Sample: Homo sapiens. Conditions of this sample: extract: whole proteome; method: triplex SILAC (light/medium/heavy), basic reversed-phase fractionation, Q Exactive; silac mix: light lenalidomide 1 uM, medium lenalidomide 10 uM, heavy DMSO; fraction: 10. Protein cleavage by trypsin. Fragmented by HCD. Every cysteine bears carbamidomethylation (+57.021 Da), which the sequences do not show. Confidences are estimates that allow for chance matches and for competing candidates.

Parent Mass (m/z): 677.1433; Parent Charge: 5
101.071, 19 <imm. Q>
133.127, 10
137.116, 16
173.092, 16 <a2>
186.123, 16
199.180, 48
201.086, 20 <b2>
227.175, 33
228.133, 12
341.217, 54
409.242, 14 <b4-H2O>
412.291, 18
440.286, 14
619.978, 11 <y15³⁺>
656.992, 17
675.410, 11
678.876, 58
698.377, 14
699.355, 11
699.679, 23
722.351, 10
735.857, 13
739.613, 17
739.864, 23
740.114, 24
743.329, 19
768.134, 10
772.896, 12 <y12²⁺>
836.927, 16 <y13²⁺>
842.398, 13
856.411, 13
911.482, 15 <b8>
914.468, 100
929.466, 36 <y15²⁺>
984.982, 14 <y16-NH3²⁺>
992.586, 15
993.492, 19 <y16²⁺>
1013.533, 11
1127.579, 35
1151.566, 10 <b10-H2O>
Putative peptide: EALLAQREEEVQQGQQDLEKEREELQQK
Reliability: toss-up, 60%
Neutral mass: 3380.680 Da